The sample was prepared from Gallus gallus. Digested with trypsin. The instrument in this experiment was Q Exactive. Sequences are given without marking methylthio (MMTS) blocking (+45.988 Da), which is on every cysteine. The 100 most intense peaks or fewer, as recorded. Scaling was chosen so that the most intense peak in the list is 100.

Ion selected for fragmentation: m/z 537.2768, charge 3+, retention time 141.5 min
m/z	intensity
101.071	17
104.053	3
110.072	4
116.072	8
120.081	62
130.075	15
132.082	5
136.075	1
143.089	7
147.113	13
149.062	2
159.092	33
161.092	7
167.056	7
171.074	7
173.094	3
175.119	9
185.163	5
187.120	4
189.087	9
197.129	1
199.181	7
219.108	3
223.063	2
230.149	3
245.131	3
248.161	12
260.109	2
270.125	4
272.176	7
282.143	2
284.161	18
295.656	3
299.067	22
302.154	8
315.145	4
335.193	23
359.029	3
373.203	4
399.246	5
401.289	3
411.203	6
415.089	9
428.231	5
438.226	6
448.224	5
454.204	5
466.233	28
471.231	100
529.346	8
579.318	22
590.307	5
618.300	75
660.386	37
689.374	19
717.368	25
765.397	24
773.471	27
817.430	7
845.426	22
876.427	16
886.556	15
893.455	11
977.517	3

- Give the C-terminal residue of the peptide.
  The residue is lysine (K).

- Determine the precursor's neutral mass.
  1608.809 Da, i.e. (m/z − 1.00728) × 3.

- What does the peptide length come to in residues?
  It contains 13 residues.

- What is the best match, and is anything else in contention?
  {"RAQDFVQWLMSTK": "confident, 99%"}

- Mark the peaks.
  147.113 (y1), 248.161 (y2), 335.193 (y3), 466.233 (y4), 579.318 (y5), 765.397 (y6), 893.455 (y7), 471.231 (b4), 618.300 (b5), 717.368 (b6), 845.426 (b7), 230.149 (y2-H2O), 116.072 (y2-NH3++), 448.224 (y4-H2O), 876.427 (y7-NH3), 438.226 (y7-H2O++), 454.204 (b4-NH3), 590.307 (a5), 689.374 (a6), 817.430 (a7), 161.092 (internal ST-CO), 189.087 (internal ST), 245.131 (internal LM), 315.145 (internal QW), 428.231 (internal QWL), 101.071 (imm. Q), 104.053 (imm. M), 120.081 (imm. F)

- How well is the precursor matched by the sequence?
  Taking 537.2767 as the calculated m/z, the error equals +0.2 ppm.

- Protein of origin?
  Pro-glucagon (GCG, P68259), residues 72 to 84.